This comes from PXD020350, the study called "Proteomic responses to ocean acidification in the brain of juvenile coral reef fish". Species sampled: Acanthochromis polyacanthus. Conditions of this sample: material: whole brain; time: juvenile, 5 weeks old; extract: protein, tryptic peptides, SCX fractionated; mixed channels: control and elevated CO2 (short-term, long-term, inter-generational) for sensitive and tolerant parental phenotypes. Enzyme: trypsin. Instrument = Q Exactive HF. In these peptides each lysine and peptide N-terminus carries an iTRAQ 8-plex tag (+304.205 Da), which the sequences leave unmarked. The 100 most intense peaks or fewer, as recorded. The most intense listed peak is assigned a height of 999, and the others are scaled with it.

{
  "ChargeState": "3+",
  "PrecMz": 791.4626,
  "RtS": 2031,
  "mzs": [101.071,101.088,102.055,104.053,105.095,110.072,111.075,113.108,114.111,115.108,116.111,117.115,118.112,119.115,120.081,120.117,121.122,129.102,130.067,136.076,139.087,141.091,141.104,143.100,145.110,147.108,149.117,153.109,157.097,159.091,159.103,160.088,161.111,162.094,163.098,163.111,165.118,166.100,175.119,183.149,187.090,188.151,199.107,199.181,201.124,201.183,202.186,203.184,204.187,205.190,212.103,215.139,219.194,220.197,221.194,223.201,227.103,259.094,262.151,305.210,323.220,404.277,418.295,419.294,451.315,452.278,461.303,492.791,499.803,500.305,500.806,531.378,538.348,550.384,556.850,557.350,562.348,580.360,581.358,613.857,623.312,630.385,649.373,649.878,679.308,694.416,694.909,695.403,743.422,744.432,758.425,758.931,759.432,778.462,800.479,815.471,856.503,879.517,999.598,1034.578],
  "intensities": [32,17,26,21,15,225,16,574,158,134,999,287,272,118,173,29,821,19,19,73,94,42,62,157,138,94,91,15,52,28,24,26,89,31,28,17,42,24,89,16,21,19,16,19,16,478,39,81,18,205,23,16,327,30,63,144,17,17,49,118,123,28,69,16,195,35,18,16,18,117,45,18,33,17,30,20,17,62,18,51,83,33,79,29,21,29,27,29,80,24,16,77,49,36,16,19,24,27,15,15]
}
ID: FKDIFQEIYEK
Est. probability: 0.90
Alternative assignments: -
Modifications: only the fixed ones | Calculated monoisotopic mass: 2371.3556 Da | Matched intensity: 53% | Bonds covered: 9 of 10 | Residues the ladder does not order: K2-D3
Ions assigned:
imm(Q): 101.071
imm(E): 102.055
tag reporter: 113.108
tag reporter: 114.111
tag reporter: 115.108
tag reporter: 116.111
tag reporter: 117.115
tag reporter: 118.112
tag reporter: 119.115
tag reporter: 120.117
tag reporter: 121.122
imm(Y): 136.076
whole tag: 305.210
y1: 451.315
b1: 452.278
b3^2: 500.305
b3^2 isotope: 500.806
b4^2: 556.850
b4^2 isotope: 557.350
y2-H2O: 562.348
y2: 580.360
y2 isotope: 581.358
b5^2: 630.385
b6^2: 694.416
y3: 743.422
y3 isotope: 744.432
b7^2: 758.931
b7^2 isotope: 759.432
b8^2: 815.471
y4: 856.503
b3: 999.598